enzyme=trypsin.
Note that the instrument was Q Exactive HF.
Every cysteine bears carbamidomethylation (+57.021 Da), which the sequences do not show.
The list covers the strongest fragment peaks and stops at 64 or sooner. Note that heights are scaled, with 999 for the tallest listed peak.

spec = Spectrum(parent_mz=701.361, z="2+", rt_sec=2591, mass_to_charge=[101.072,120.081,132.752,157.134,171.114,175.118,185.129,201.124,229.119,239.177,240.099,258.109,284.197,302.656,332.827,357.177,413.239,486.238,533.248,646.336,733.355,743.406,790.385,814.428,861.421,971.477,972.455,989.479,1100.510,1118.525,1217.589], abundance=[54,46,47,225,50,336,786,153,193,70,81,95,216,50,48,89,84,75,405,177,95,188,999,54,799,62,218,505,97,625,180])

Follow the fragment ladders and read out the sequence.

Precursor: m/z 701.361; charge: 2+; neutral mass: 1400.707 Da.

The y-ion series, read from the C-terminus, with a start of 19.018 (water plus a proton):
y1 175.118: +156.100 = R
y(n) 533.248: +358.130 = residues not identified by this step
y(n) 646.336: +113.088 = L/I
y(n) 733.355: +87.019 = S
y(n) 790.385: +57.030 = G
y(n) 861.421: +71.036 = A
y(n) 989.479: +128.058 = Q
y(n) 1118.525: +129.046 = E
y(n) 1217.589: +99.064 = V
Gap between the last y ion and the whole peptide (MH+): 184.13 = possibly A + L/I

Take a proton (1.007) as the start and read the b series from the N-terminus:
b2 185.129: +184.122 = possibly A + L/I
b3 284.197: +99.068 = V
b4 413.239: +129.042 = E

The steps fix (184.122 Da)VEQAGSL(358.130 Da)R, where a mass stands for residues that they leave open. L is written for L/I.

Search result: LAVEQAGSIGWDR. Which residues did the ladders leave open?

Gap 184.122 -> LA (184.121)
Gap 358.130 -> GWD (358.128)
Total: 1400.705 Da calculated, 1400.707 Da from the precursor.

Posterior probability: 99%
What each peak is: 175.118 = y1, 533.248 = y4, 646.336 = y5, 733.355 = y6, 790.385 = y7, 861.421 = y8, 989.479 = y9, 1118.525 = y10, 1217.589 = y11, 185.129 = b2, 284.197 = b3, 413.239 = b4, 971.477 = y9-H2O, 972.455 = y9-NH3, 486.238 = y9-H2O++, 1100.510 = y10-H2O, 157.134 = a2, 171.114 = int AV, 201.124 = int SI, 229.119 = int VE, 240.099 = int EQ-H2O, 258.109 = int EQ, 357.177 = int VEQ, 101.072 = imm Q